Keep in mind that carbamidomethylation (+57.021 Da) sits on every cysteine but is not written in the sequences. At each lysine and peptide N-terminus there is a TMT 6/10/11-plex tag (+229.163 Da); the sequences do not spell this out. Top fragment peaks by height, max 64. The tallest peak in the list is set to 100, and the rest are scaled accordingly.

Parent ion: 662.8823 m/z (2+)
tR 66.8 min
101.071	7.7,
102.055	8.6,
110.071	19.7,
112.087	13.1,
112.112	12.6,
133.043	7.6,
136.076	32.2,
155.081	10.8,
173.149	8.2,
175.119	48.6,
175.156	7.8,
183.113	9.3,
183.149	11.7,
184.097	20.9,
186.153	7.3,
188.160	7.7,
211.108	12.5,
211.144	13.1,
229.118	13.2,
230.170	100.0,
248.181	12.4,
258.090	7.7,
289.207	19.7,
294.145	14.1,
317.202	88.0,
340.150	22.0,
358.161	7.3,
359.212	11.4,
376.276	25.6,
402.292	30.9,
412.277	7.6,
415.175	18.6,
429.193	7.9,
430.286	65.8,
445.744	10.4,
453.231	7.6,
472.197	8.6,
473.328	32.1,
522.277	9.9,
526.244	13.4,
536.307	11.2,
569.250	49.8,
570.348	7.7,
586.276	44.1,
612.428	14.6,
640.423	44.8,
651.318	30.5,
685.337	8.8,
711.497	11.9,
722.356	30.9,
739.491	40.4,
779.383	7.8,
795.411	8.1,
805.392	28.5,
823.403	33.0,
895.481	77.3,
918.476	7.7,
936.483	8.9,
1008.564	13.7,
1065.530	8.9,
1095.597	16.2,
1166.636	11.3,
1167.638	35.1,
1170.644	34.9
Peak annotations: y1 = 175.119 | y5 = 586.276 | y8 = 895.481 | y9 = 1008.564 | b1 = 317.202 | b2 = 430.286 | b4 = 640.423 | b5 = 739.491 | y3-NH3 = 415.175 | y4-NH3 = 472.197 | y5-NH3 = 569.250 | b2-H2O = 412.277 | a1 = 289.207 | a2 = 402.292 | a4 = 612.428 | a5 = 711.497 | internal-PG = 155.081 | internal-LP-CO = 183.149 | internal-LP = 211.144 | internal-PC = 258.090 | R-NH3 immonium = 112.087 | C(cam) immonium = 133.043 | tag ion = 230.170
Best hit: SLPIVPGPCR (confidence 99%)
Modifications: only the fixed ones
Formula: C56[13C]4H102N15[15N]O15S
Calculated mass: 1323.7536 Da
Mass error: -2.7 ppm
Bond coverage: 5 of 9
Source protein: Protein AMBP (AMBP, A0A8I3RV60)
Residues: 288-297
Organism: Canis lupus
Measured neutral mass: 1323.750 Da
Order not fixed by the main ion series: P3-I4, P6-C9

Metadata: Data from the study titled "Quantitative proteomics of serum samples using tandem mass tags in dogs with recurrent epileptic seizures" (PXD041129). The origin of the sample is Canis lupus. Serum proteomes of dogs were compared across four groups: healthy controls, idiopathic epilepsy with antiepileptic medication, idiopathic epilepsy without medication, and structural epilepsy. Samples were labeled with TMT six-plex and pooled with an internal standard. The sample: material: serum. The digestion used trypsin. Instrument: Q Exactive.